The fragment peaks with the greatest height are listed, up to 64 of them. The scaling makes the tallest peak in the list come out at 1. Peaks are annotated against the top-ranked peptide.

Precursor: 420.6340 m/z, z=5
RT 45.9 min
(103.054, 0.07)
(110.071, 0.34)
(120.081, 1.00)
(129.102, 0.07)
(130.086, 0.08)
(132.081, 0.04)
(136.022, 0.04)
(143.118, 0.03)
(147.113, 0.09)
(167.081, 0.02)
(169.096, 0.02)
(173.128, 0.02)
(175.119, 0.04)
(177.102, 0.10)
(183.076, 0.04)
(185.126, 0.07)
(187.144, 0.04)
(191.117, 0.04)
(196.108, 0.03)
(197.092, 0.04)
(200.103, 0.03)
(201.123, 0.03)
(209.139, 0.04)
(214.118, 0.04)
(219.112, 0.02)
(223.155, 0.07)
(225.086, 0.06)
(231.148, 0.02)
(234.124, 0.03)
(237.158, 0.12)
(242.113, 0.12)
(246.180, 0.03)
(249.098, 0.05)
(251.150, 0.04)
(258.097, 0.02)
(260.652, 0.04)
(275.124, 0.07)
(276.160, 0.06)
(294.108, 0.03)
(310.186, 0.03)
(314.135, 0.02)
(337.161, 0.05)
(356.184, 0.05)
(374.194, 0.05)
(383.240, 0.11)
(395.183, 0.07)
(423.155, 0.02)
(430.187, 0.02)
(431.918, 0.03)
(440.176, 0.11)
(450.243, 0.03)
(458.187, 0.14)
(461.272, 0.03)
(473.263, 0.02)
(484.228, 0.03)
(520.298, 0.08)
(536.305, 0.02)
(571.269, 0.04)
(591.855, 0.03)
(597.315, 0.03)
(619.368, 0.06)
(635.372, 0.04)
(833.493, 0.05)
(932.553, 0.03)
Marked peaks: 147.113: y1; 246.180: y2; 383.240: y3; 520.298: y4; 260.652: y4^2; 619.368: y5; 310.186: y5^2; 833.493: y7; 932.553: y8; 591.855: y10^2; 461.272: y12^3; 242.113: b2; 458.187: b4; 571.269: b5; 129.102: y1-H2O; 130.086: y1-NH3; 440.176: b4-H2O; 214.118: a2; 173.128: internal VT-CO; 191.117: internal FA-CO; 200.103: internal AQ; 201.123: internal VT; 219.112: internal FA; 223.155: internal HI-CO; 251.150: internal HI; 275.124: internal HH; 314.135: internal PSE; 337.161: internal AQH; 374.194: internal VHH; 450.243: internal AQHI; 473.263: internal VHHV; 484.228: internal FAQH; 110.071: immonium H; 120.081: immonium F
Sequences that fit:
1. [Carbamidomethyl]-SPSELFAQHIVTIVHHVK | 0.70
Precursor neutral mass: 2098.134 Da

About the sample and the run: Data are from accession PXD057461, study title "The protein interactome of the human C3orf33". The sample under study is from Homo sapiens. The sample: strain: U2OS; material: cells; genotype: stable expression of 3xFlag-tagged C3orf33; treatment: anti-Flag affinity purification; medium: DMEM high glucose with 10% FBS; extract: anti-Flag bead eluate (3xFlag peptide competition). The protease used was trypsin. Data acquired on Q Exactive.